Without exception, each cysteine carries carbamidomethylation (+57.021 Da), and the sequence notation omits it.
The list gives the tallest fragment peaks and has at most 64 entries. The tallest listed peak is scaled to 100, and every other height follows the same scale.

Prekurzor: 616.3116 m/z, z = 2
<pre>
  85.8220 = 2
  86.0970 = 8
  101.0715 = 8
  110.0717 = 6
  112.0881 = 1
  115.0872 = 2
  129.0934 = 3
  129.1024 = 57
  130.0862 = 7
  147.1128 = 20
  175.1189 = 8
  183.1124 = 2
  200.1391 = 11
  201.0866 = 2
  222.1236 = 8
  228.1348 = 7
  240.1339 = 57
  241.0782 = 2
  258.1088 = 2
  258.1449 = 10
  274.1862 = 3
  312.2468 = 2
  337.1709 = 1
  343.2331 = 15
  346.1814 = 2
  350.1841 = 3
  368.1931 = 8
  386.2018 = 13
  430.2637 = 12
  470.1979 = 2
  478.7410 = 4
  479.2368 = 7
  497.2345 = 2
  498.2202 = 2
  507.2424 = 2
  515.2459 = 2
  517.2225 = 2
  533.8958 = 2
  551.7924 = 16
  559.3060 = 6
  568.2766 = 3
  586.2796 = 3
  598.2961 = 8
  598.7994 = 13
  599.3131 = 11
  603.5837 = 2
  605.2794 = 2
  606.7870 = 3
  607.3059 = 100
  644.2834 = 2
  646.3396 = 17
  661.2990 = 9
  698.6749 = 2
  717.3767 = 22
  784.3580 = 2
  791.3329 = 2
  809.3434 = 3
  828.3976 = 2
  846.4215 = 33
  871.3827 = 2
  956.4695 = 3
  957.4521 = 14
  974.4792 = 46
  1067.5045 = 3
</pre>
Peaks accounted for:
mz,ion
147.1128,y1
343.2331,y3
430.2637,y4
559.3060,y5
646.3396,y6
717.3767,y7
846.4215,y8
974.4792,y9
551.7924,y10(2+)
258.1449,b2
386.2018,b3
515.2459,b4
586.2796,b5
129.1024,y1-H2O
130.0862,y1-NH3
350.1841,y7-H2O(2+)
956.4695,y9-H2O
957.4521,y9-NH3
478.7410,y9-H2O(2+)
240.1339,b2-H2O
368.1931,b3-H2O
497.2345,b4-H2O
498.2202,b4-NH3
568.2766,b5-H2O
871.3827,b8-H2O
1067.5045,b10-H2O
607.3059,p-H2O(2+)
201.0866,internal-EA
258.1088,internal-QE
101.0715,imm. Q
First choice: EKQEASESPVK
Posterior probability: 99%
Chemical formula: C51H86N14O21
Error: -0.4 ppm
Share of listed intensity explained: 77%
Protein: Forkhead box protein K2 (FOXK2, Q01167)
Protein's organism: Homo sapiens
Precursor neutral mass: 1230.609 Da
Order not shown by the fragments: P9-V10

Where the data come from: Organism of origin: Homo sapiens. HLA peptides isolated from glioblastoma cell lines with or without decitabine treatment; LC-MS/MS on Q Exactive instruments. The experiment used HCD for fragmentation.